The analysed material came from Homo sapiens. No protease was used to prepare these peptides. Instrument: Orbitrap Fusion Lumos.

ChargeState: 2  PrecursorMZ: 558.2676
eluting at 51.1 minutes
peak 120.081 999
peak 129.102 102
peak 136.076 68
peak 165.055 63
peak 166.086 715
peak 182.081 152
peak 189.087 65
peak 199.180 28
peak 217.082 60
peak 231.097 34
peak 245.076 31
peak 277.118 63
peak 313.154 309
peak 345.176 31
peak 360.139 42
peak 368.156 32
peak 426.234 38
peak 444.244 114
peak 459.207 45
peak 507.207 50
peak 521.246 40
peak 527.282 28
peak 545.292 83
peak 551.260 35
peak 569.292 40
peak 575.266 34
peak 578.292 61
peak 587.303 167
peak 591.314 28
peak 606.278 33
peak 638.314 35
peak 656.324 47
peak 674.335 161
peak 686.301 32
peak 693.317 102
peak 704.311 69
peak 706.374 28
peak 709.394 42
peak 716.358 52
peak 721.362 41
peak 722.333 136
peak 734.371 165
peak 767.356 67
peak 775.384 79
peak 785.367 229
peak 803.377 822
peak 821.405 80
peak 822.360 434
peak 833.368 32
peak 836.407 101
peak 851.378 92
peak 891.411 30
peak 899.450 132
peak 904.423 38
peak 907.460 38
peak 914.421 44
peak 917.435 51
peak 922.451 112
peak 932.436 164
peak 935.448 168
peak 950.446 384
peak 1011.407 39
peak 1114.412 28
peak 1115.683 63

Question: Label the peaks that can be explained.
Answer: 166.086 y1; 313.154 y2; 899.450 y7; 217.082 b2; 345.176 b3; 444.244 b4; 545.292 b5; 674.335 b6; 803.377 b7; 950.446 b8; 426.234 b4-H2O; 527.282 b5-H2O; 656.324 b6-H2O; 785.367 b7-H2O; 932.436 b8-H2O; 189.087 a2; 775.384 a7; 922.451 a8; 231.097 internal TE; 277.118 internal EF; 360.139 internal TEE; 459.207 internal VTEE; 507.207 internal TEEF; 120.081 imm F

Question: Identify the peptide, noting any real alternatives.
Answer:
1. SEKVTEEFF (almost certain)

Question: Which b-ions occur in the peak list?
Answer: b2, b3, b4, b5, b6, b7 and b8.

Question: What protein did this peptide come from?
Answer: High affinity 3',5'-cyclic-AMP phosphodiesterase 7A (PDE7A, Q13946), residues 377 to 385.